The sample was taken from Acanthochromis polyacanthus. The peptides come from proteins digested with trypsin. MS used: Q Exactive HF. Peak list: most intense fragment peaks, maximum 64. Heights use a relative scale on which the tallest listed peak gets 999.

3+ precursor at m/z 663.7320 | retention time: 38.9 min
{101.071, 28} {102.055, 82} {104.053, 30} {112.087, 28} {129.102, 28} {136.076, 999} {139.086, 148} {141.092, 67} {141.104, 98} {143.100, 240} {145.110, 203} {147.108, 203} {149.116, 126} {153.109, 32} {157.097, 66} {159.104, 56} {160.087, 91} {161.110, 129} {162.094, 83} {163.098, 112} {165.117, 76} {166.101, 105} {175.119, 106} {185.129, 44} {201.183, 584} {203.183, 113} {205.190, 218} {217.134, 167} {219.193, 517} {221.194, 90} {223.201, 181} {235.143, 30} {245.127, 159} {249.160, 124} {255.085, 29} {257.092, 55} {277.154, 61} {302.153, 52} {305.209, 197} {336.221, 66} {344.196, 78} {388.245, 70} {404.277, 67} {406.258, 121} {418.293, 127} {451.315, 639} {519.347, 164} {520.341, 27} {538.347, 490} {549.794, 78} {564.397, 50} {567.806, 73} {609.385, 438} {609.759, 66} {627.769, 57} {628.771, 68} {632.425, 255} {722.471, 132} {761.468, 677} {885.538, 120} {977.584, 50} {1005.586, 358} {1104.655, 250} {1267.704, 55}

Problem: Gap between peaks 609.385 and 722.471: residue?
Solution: Between the peaks lies a gap of 113.086, matching leucine or isoleucine (L/I), for which the residue mass is 113.084.

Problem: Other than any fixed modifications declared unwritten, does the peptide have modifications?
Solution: Yes - an iTRAQ 8-plex tag on the N-terminus and an iTRAQ 8-plex tag on K12.

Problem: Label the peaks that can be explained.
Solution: imm. E 102.06; imm. Y 136.08; int. LA 185.13; int. PF-CO 217.13; int. PF 245.13; int. YL-CO 249.16; int. YL 277.15; whole tag 305.21; int. PFV 344.20; b1 406.26; y1 451.32; b2 519.35; y2-H2O 520.34; y2 538.35; y3 609.39; b3 632.43; y4 722.47; b4 761.47; y5 885.54; b6 1005.59; b7 1104.66

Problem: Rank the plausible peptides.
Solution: (+304.21)-TLIEPFVYLASK(+304.21)
Match probability: 99%

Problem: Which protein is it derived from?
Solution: NF-kappa-B inhibitor-interacting Ras-like protein 2 (A0A3Q1FM21), residues 156 to 167.

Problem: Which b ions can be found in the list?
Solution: b1, b2, b3, b4, b6 and b7.

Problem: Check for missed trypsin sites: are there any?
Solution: None present.

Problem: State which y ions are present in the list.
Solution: y1, y2, y3, y4 and y5.